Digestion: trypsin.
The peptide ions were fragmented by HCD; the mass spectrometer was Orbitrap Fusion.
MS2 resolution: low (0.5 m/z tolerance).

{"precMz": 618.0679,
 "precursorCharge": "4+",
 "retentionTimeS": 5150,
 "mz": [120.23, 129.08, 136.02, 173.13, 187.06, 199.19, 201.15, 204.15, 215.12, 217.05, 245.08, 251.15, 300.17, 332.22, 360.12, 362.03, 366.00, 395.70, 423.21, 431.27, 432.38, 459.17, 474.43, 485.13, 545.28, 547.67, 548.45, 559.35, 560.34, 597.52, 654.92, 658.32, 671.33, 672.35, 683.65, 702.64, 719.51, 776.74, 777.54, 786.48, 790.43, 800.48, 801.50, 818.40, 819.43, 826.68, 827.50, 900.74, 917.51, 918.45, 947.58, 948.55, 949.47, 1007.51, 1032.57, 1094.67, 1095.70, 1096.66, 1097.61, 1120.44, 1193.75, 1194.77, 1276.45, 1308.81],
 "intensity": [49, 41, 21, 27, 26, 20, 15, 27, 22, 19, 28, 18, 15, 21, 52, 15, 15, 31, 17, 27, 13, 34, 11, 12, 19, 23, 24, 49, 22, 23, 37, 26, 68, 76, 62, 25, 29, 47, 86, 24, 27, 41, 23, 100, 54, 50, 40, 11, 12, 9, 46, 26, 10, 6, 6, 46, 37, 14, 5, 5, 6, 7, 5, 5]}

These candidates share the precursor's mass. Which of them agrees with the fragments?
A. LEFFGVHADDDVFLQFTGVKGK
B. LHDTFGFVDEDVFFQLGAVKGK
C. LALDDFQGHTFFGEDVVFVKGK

B - LHDTFGFVDEDVFFQLGAVKGK. Matched b and y ions stand at 8 for A, 27 for B and 6 for C.

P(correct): 0.99
Matched peaks: F immonium at 120.23 | y1-H2O at 129.08 | y2-NH3 at 187.06 | y2 at 204.15 | b2 at 251.15 | y3 at 332.22 | y4 at 431.27 | b8^2 at 459.17 | y6 at 559.35 | y6+i at 560.34 | y11^2 at 597.52 | y12^2 at 654.92 | b6 at 671.33 | y7 at 672.35 | y13^2 at 719.51 | y14^2 at 776.74 | a7 at 790.43 | y8 at 800.48 | y8+i at 801.50 | b7 at 818.40 | b7+i at 819.43 | y15^2 at 826.68 | b8 at 917.51 | b8+i at 918.45 | y9 at 947.58 | y9+i at 948.55 | b9 at 1032.57 | y10 at 1094.67 | y10+i at 1095.70 | y11 at 1193.75 | b11 at 1276.45 | y12 at 1308.81